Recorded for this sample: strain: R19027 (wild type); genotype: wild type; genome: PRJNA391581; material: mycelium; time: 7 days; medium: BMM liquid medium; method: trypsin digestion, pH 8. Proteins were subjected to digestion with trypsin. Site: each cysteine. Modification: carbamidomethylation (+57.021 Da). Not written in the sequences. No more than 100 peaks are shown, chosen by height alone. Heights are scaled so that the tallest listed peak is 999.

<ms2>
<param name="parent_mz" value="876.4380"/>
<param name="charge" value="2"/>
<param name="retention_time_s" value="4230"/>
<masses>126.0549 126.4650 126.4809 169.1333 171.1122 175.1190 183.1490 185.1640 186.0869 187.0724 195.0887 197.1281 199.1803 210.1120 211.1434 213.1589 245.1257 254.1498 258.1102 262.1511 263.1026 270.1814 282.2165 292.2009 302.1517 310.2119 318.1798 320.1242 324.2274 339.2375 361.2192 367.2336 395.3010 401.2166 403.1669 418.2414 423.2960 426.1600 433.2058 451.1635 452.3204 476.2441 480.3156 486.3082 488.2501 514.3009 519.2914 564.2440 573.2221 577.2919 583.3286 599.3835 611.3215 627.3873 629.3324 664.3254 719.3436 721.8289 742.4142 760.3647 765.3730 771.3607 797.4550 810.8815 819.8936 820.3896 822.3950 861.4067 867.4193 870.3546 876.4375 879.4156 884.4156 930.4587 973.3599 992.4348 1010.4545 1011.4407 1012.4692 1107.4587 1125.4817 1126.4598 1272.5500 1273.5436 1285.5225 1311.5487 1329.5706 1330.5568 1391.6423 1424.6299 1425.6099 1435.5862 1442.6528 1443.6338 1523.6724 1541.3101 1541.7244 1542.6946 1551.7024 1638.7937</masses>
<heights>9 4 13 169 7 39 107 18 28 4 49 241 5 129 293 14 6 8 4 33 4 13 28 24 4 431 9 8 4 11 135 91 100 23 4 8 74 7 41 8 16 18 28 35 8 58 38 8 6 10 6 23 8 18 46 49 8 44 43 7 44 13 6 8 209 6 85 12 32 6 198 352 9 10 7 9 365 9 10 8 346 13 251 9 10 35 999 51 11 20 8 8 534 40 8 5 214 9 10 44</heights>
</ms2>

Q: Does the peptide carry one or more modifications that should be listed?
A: Nope.

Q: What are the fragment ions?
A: y1 +R 175.12; y2 +S 262.15; y3 +V 361.22; y4 +D 476.24; y5 +T 577.29; y6 +S 664.33; y7 +T 765.37; y8 +G 822.40; y9 +G 879.42; y10 +M 1010.45; y11 +D 1125.48; y12 +F 1272.55; y13 +G 1329.57; y14 +I 1442.65; y14++ 721.83; y15 +V 1541.72; y15++ 771.36; y16 +P 1638.79; y16++ 819.89; b2 +IP 211.14; b3 +V 310.21; b4 +I 423.30; b5 +G 480.32; b6 +F 627.39; b7 +D 742.41; b14 1391.64; y2-NH3 245.13; y9-H2O 861.41; y10-H2O 992.43; y13-H2O 1311.55; y16-H2O++ 810.88; b3-H2O 292.20; a2 183.15; a3 282.22; a4 395.30; a5 452.32; p-H2O++ 867.42; p++ 876.44; PV-CO internal 169.13; IG internal 171.11; VI-CO internal 185.16; PV internal 197.13; VI internal 213.16; FD internal 263.10; VIG internal 270.18; IGF internal 318.18; GFD internal 320.12; PVIG internal 367.23; IGFD internal 433.21; GFDM internal 451.16; PVIGF internal 514.30; PVIGFD internal 629.33; y16++ isotope 820.39; y12 isotope 1273.54

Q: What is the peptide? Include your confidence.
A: IPVIGFDMGGTSTDVSR (near certain, 99%)